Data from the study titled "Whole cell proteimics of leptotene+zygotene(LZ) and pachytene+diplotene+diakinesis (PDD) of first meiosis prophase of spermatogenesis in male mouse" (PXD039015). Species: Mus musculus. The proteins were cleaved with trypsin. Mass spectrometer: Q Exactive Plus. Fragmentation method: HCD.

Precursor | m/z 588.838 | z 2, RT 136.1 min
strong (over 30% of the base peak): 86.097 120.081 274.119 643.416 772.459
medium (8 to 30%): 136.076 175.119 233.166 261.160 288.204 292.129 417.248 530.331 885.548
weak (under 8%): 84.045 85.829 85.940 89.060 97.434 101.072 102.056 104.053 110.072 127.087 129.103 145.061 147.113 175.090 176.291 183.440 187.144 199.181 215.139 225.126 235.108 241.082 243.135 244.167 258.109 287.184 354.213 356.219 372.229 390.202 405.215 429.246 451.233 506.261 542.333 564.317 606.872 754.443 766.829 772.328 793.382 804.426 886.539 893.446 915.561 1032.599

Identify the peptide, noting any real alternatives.
GSFLELLELR
Chance of being right: 99%
Next best: nothing close

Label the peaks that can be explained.
mz,ion
84.045,imm E-H2O
86.097,imm L/I
102.056,imm E
120.081,imm F
145.061,b2
175.119,y1
215.139,int LE-CO
225.126,int LE-H2O
233.166,int FL-CO
235.108,int SF
243.135,int LE
261.160,int FL
274.119,b3-H2O
288.204,y2
292.129,b3
356.219,int LEL
390.202,int FLE
405.215,b4
417.248,y3
530.331,y4
643.416,y5
754.443,y6-H2O
772.459,y6
885.548,y7
1032.599,y8

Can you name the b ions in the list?
b2, b3 and b4.

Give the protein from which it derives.
Zinc finger, MYM domain containing 1 (Zmym1, Q3TJB1), residues 426 to 435.

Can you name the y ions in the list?
y1, y2, y3, y4, y5, y6, y7 and y8.